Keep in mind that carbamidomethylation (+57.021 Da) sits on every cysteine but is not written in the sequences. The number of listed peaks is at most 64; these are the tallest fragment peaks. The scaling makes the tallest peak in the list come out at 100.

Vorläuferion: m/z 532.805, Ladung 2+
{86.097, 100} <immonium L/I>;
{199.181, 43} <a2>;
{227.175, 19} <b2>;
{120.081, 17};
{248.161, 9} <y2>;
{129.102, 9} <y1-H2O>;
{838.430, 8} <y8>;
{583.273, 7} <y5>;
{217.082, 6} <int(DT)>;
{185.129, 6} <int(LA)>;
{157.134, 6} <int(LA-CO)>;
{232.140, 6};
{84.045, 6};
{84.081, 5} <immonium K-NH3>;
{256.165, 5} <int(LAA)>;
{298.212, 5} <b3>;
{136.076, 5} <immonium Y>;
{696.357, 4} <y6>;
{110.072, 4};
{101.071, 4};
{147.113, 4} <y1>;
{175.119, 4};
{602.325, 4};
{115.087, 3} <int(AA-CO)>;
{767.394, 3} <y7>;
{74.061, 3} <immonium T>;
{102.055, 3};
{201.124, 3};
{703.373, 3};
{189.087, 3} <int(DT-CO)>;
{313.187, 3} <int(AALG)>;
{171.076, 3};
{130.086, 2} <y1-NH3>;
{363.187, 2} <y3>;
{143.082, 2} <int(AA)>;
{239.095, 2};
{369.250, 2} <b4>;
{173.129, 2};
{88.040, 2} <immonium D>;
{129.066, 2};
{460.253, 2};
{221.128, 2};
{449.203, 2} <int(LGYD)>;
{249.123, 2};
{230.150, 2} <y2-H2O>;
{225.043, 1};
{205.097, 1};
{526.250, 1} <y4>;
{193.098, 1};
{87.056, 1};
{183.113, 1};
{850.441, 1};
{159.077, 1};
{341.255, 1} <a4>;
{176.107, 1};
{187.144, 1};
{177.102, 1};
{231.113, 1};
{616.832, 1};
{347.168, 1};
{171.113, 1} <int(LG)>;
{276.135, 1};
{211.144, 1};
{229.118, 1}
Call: LLAALGYDTK [99%]
Molecular formula: C49H81N11O15; Explained intensity: 76%; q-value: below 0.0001; Protein match: 4-alpha-glucanotransferase (malQ, B6EQ30); Position in protein: 39-48; Taxon: Aliivibrio salmonicida

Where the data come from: The sample was taken from Aliivibrio salmonicida LFI1238. Recorded for this sample: strain: LFI1238; medium: minimal medium with 1% beta-chitin as sole carbon source; time: mid-exponential phase. Proteins were digested with trypsin. Precursors were fragmented using HCD; instrument: Q Exactive.